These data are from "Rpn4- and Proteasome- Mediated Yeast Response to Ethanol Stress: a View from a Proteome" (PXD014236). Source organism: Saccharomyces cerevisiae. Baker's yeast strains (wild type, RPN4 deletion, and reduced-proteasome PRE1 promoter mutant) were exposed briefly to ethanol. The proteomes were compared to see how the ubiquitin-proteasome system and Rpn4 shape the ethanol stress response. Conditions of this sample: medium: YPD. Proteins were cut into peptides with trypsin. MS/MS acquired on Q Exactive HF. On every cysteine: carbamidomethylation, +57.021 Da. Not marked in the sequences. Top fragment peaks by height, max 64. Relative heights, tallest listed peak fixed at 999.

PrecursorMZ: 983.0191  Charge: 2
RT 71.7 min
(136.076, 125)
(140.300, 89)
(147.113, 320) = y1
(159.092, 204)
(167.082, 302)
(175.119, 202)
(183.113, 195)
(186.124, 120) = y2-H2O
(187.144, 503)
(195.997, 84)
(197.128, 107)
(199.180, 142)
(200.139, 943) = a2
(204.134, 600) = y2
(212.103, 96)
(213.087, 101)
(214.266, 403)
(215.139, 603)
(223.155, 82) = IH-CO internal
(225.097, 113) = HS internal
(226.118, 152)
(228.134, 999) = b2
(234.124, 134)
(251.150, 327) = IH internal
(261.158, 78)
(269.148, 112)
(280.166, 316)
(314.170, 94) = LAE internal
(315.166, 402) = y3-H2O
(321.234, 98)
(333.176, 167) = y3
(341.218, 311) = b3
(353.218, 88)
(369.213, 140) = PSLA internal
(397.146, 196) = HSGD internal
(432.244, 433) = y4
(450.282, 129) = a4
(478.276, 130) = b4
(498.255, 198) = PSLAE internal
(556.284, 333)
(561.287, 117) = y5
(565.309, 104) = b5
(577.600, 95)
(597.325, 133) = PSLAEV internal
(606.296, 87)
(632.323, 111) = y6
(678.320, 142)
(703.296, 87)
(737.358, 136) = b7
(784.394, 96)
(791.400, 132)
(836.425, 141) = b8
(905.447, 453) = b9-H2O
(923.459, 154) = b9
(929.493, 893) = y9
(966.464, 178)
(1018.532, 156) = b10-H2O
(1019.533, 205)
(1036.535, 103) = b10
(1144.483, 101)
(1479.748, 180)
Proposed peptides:
#1 NIIHSGDVSIPSLAEVEGK - confident, 99%
Mods: none
Molecular formula: C85H141N23O30
Precursor mass error: +1.1 ppm
Matched intensity: 59%
Cleavages seen: 14 of 18
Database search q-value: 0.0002
Protein's organism: Saccharomyces cerevisiae
Stretches of unproven order: N1-I2, G6-D7, P11-L13